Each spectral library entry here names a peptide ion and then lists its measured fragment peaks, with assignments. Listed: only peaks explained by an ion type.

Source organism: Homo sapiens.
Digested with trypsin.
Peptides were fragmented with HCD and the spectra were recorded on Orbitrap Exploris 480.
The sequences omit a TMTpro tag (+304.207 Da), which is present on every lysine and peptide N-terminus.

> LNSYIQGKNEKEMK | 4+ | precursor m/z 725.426
peak 136.0759 / 62 <imm(Y)>
peak 305.2147 / 100 <whole tag>
peak 390.3029 / 11 <a1+>
peak 418.2987 / 33 <b1+>
peak 451.3199 / 70 <y1+>
peak 532.3409 / 29 <b2+>
peak 582.3571 / 13 <y2+>
peak 619.3720 / 19 <b3+>
peak 711.3967 / 12 <y3+>
peak 754.4411 / 19 <a4+>
peak 782.4407 / 19 <b4+>
peak 895.5146 / 12 <b5+>
peak 1023.5709 / 12 <b6+>
How sure: very strong, 99%

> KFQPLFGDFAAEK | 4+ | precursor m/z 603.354
peak 115.0867 / 6 <int. AA-CO>
peak 120.0808 / 100 <imm(F)>
peak 143.0815 / 3 <int. AA>
peak 173.0921 / 4 <int. AE-CO>
peak 183.1491 / 6 <int. PL-CO>
peak 201.0871 / 3 <int. AE>
peak 211.1441 / 4 <int. PL>
peak 305.2146 / 13 <whole tag>
peak 320.1238 / 6 <int. FGD>
peak 369.2616 / 7 <b1++>
peak 442.7957 / 15 <b2++>
peak 451.3205 / 35 <y1+>
peak 506.8251 / 53 <b3++>
peak 530.2618 / 4 <int. PLFGD>
peak 562.3512 / 4 <y2-H2O+>
peak 580.3627 / 17 <y2+>
peak 611.8933 / 17 <b5++>
peak 651.3997 / 15 <y3+>
peak 722.4386 / 4 <y4+>
peak 771.4525 / 18 <b8++>
How sure: very strong, 99%